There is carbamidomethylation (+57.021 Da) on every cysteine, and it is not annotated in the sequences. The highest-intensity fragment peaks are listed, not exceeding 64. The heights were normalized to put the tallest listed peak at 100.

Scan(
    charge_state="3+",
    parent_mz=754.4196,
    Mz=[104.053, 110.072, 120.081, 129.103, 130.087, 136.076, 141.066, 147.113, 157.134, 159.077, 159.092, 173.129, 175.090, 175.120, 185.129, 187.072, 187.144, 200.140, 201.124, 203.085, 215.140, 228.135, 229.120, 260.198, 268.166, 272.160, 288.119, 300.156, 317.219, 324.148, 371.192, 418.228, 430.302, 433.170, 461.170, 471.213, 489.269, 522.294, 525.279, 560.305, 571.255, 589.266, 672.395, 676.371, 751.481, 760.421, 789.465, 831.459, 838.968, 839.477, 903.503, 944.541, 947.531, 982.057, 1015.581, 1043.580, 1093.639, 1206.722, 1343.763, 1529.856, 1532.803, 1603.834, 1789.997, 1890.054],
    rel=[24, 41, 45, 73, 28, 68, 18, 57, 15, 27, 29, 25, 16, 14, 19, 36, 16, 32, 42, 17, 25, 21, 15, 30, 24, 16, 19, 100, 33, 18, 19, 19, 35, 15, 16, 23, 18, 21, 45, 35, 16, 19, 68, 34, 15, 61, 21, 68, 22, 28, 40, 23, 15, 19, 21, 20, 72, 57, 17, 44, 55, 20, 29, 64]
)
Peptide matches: {"ADLATLFWHLGAVDHAIAVLK": "almost certain"}
PTMs: none
Theoretical neutral mass: 2260.2368 Da
Mass error: +0.1 ppm
Share of listed intensity explained: 44%
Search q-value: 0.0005
From protein: Uncharacterized protein (Tb09.160.5670, Q38EI1)
Protein's organism: Trypanosoma brucei
Measured neutral mass: 2260.237 Da
Peak assignments: 147.113: y1; 260.198: y2; 430.302: y4; 751.481: y7; 1093.639: y11; 1206.722: y12; 672.395: y13 2+; 1529.856: y14; 838.968: y15 2+; 1789.997: y16; 187.072: b2; 300.156: b3; 371.192: b4; 129.103: y1-H2O; 130.087: y1-NH3; 159.077: a2; 272.160: a3; 228.135: int GAV; 471.213: int FWH; 110.072: immonium H; 120.081: immonium F; 159.092: immonium W

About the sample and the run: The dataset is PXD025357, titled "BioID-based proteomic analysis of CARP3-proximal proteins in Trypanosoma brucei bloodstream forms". The sample was obtained from Trypanosoma brucei. Recorded for this sample: material: cells; time: bloodstream form. The protein sample was treated with trypsin for digestion. Instrument used: Q Exactive. Fragment m/z values are singly charged equivalents where a charge could be assigned, and as recorded otherwise.